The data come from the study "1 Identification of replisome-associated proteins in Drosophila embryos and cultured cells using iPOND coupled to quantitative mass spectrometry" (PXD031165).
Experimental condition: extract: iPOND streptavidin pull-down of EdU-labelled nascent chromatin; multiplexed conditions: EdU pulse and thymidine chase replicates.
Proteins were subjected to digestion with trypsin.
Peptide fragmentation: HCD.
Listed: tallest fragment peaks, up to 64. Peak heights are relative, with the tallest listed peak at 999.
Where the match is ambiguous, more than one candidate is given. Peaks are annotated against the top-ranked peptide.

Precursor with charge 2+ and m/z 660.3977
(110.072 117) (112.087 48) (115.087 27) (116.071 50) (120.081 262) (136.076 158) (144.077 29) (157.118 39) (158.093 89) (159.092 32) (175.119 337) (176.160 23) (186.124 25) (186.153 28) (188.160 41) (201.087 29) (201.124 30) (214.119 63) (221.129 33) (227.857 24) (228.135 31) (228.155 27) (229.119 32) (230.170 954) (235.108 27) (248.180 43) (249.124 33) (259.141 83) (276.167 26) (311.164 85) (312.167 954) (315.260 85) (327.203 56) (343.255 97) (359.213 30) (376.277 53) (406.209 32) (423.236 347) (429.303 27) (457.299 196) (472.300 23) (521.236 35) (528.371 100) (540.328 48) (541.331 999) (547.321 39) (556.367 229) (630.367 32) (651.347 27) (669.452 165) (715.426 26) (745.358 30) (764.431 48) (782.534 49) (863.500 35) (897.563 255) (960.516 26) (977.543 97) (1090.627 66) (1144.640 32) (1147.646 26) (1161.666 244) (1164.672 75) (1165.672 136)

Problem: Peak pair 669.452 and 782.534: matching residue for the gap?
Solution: It works out to 113.082, which fits leucine or isoleucine (L/I) (residue mass 113.084).

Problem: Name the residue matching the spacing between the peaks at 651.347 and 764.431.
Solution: A difference of 113.084 is observed; it matches leucine or isoleucine (L/I), residue mass 113.084.

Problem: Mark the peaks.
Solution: 175.119: y1 +R, 276.167: y2 +T, 423.236: y3 +F, 651.347: y5 +LD, 764.431: y6 +L, 863.500: y7 +V, 977.543: y8 +N, 343.255: b1 +[TMT6plex]-L, 457.299: b2 +N, 556.367: b3 +V, 669.452: b4 +L, 782.534: b5 +L, 897.563: b6 +D, 158.093: y1-NH3, 259.141: y2-NH3, 406.209: y3-NH3, 521.236: y4-NH3, 960.516: y8-NH3, 315.260: a1, 429.303: a2, 528.371: a3, 327.203: internal NVL, 112.087: imm. R-NH3, 120.081: imm. F, 230.170: tag ion

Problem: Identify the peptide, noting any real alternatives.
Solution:
  [TMT6plex]-LNVLLDFTR (99%)

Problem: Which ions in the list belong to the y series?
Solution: y1, y2, y3, y5, y6, y7 and y8.

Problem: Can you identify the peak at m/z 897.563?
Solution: m/z 897.563 is b6: the first 6 residues (LNVLLD), charge 1+.